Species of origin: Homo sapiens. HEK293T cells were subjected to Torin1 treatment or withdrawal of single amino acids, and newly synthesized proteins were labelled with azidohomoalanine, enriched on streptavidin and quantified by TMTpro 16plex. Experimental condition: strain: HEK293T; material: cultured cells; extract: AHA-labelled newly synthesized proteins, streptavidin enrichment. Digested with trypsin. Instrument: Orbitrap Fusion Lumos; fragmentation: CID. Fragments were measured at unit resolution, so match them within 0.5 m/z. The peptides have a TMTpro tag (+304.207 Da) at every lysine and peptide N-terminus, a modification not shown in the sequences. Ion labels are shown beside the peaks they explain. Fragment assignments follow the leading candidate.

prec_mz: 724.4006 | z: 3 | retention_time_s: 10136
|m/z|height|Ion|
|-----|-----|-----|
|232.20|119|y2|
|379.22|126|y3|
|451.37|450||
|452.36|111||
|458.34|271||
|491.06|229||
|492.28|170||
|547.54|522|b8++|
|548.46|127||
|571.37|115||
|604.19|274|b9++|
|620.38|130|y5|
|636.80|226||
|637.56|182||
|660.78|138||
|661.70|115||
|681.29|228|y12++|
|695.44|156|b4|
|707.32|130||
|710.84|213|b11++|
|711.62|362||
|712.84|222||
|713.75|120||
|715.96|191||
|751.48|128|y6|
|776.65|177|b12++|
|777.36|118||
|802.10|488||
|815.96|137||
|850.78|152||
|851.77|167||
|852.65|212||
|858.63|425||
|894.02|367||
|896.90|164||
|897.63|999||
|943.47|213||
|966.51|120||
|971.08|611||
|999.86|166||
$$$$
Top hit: GSFVDLGILDVMQIFGR, probability 0.90
Modifications: only the fixed ones
Theoretical neutral mass: 2170.1781 Da
Backbone bonds with an ion: 8 of 16
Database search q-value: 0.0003
From protein: Activating signal cointegrator 1 complex subunit 3 (ASCC3, Q8N3C0)
Taxon: Homo sapiens
Order not fixed by the main ion series: G1-V4, L6-I8, D10-V11, Q13-I14, G16-R17